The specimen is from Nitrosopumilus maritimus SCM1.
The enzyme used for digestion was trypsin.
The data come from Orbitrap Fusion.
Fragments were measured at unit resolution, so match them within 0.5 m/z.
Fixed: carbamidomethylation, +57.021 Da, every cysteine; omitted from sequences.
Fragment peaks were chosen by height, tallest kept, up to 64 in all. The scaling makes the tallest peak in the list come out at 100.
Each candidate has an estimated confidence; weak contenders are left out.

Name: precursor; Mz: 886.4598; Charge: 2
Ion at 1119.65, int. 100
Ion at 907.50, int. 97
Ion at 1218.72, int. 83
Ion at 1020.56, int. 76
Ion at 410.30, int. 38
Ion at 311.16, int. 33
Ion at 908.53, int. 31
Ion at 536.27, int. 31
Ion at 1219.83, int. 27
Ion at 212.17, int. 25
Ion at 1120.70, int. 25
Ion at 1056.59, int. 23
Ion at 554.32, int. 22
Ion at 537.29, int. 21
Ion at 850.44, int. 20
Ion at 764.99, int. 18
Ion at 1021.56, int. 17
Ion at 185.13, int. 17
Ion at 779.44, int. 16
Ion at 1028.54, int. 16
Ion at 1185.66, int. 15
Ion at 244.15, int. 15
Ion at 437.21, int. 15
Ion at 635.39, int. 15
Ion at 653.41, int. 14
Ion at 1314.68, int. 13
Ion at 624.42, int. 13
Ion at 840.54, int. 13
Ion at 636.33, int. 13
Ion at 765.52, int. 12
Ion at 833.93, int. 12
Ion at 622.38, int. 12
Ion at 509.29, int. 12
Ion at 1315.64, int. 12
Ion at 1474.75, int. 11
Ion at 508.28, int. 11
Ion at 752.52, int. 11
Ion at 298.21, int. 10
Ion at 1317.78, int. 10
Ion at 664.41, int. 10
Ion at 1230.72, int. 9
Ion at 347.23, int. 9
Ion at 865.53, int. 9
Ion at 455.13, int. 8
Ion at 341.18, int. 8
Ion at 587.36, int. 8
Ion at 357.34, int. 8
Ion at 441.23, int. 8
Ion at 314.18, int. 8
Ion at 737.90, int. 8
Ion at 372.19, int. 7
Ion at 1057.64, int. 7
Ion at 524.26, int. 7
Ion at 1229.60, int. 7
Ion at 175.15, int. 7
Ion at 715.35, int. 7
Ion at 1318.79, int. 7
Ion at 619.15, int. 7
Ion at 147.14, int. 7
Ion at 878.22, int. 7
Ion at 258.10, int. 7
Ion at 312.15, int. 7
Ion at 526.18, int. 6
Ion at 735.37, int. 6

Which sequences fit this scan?
ENPNVVVLGADTTDSLK, very strong, 99%

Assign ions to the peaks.
m/z 147.14: y1 +K
m/z 347.23: y3 +SL
m/z 664.41: y6 +TTD
m/z 779.44: y7 +D
m/z 850.44: y8 +A
m/z 907.50: y9 +G
m/z 1020.56: y10 +L
m/z 1119.65: y11 +V
m/z 1218.72: y12 +V
m/z 1317.78: y13 +V
m/z 764.99: y15^2+ +PN
m/z 244.15: b2 +EN
m/z 341.18: b3 +P
m/z 455.13: b4 +N
m/z 554.32: b5 +V
m/z 653.41: b6 +V
m/z 752.52: b7 +V
m/z 865.53: b8 +L
m/z 437.21: b4-H2O
m/z 536.27: b5-H2O
m/z 635.39: b6-H2O
m/z 735.37: b7-NH3
m/z 526.18: a5
m/z 878.22: precursor-NH3^2+
m/z 908.53: y9 isotope
m/z 1021.56: y10 isotope
m/z 1120.70: y11 isotope
m/z 1219.83: y12 isotope
m/z 1318.79: y13 isotope